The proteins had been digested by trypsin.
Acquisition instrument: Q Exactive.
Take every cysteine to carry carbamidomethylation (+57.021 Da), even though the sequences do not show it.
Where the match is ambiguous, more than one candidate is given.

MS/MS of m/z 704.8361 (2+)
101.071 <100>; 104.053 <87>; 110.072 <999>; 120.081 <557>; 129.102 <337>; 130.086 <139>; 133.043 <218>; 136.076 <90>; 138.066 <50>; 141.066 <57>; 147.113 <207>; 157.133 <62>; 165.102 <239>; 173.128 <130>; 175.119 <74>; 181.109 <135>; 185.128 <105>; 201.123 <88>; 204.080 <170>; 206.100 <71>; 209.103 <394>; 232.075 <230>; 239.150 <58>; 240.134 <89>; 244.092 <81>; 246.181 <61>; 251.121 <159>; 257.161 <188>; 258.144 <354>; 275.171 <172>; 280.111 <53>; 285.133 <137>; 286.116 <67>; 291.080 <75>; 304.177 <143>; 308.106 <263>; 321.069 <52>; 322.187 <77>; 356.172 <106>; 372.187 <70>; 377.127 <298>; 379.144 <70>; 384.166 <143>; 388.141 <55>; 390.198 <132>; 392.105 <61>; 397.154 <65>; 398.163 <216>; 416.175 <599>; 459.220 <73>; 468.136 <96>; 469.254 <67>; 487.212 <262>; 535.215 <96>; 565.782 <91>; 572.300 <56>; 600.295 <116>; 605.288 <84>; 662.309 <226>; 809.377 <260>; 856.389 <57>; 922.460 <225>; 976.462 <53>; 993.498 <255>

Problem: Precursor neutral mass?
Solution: In daltons, 1407.658, from (m/z − 1.00728) × 2.

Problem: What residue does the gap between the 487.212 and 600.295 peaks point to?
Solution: Subtraction gives 113.083, which matches the residue mass of leucine or isoleucine (L/I) (113.084).

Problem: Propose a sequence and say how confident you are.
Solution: MFHALFGSQDQK
P(correct): 0.99

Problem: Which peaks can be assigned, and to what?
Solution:
147.113  y1
275.171  y2
390.198  y3
605.288  y5
662.309  y6
809.377  y7
922.460  y8
993.498  y9
565.782  y10 2+
416.175  b3
487.212  b4
600.295  b5
129.102  y1-H2O
130.086  y1-NH3
257.161  y2-H2O
258.144  y2-NH3
372.187  y3-H2O
398.163  b3-H2O
251.121  a2
459.220  a4
572.300  a5
157.133  AL-CO internal
181.109  HA-CO internal
185.128  AL internal
209.103  HA internal
244.092  QD internal
285.133  FH internal
322.187  HAL internal
356.172  FHA internal
469.254  FHAL internal
101.071  imm. Q
104.053  imm. M
110.072  imm. H
120.081  imm. F

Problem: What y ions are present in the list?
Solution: y1, y2, y3, y5, y6, y7, y8, y9 and y10.